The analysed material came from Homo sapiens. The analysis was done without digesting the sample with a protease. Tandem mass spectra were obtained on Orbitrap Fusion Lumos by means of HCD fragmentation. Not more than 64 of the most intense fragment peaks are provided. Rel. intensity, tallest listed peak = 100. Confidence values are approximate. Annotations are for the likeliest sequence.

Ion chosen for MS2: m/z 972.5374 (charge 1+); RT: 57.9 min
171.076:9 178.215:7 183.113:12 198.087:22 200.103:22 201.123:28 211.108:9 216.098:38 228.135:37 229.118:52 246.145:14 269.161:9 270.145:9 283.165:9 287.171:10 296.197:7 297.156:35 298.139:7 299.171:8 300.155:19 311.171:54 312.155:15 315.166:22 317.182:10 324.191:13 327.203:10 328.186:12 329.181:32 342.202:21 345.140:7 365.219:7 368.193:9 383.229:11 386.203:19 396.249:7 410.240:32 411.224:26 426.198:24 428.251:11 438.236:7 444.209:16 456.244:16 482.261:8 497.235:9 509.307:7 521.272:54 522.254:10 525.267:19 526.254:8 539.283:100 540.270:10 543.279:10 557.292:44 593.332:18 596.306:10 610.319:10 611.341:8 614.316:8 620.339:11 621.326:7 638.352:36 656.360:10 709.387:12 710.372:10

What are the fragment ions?
539.283 = b5-H2O | 311.171 = int(INT-H2O) | 229.118 = b2 | 557.292 = b5 | 228.135 = y2-H2O | 638.352 = b6-H2O | 297.156 = int(NTV-H2O) | 329.181 = int(INT) | 201.123 = a2 | 315.166 = int(NTV) | 342.202 = b3 | 386.203 = int(NTVA) | 456.244 = b4 | 246.145 = y2 | 709.387 = b7-H2O | 428.251 = a4 | 540.270 = b5-NH3 | 656.360 = b6 | 327.203 = int(VIN) | 710.372 = b7-NH3 | 317.182 = y3 | 299.171 = y3-H2O | 614.316 = y6-NH3 | 438.236 = b4-H2O

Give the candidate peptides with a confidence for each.
EVINTVAQV, 99%